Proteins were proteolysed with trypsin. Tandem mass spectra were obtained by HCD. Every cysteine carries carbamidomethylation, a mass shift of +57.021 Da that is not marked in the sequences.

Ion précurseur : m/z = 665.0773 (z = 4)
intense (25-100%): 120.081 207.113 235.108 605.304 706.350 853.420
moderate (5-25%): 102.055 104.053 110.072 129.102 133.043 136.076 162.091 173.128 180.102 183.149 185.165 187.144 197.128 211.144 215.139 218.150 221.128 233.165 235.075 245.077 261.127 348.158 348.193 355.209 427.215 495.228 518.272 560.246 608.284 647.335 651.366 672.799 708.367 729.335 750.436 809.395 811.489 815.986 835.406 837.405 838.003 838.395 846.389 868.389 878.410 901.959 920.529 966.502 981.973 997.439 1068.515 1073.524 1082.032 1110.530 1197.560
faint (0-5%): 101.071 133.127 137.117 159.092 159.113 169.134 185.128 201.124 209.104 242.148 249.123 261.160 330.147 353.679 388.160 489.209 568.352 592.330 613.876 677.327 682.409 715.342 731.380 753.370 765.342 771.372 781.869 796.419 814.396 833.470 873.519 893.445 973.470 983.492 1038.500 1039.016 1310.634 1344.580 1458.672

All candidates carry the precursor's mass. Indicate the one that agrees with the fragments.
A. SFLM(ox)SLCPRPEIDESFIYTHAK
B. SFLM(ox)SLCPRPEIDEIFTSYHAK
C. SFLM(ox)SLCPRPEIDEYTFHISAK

The answer is B. For the b and y ions, the match counts are 14 for A, 17 for B and 12 for C.

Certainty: 99%
Assigned peaks: 102.06 is imm E, 104.05 is imm M, 110.07 is imm H, 120.08 is imm F, 129.10 is y1-H2O, 133.04 is imm C(cam), 136.08 is imm Y, 201.12 is y2-NH3, 207.11 is a2, 209.10 is int. HA, 218.15 is y2, 221.13 is int. FT-CO, 233.17 is int. FL-CO, 235.08 is int. M(ox)S, 235.11 is b2, 245.08 is int. DE, 249.12 is int. FT, 261.13 is int. LM(ox), 261.16 is int. FL, 330.15 is int. LM(ox)S-H2O, 348.16 is int. LM(ox)S, 348.19 is b3, 353.68 is y6 2+, 355.21 is y3, 388.16 is int. SYH, 427.22 is y7 2+, 489.21 is int. TSYH, 495.23 is b4, 518.27 is y4, 605.30 is y5, 677.33 is b6-H2O, 706.35 is y6, 708.37 is int. PRPEID, 781.87 is b13 2+, 835.41 is y7-H2O, 846.39 is b14 2+, 853.42 is y7, 893.45 is y15-NH3 2+, 901.96 is y15 2+, 966.50 is y8, 973.47 is y16-NH3 2+, 981.97 is y16 2+, 1073.52 is y18-NH3 2+, 1082.03 is y18 2+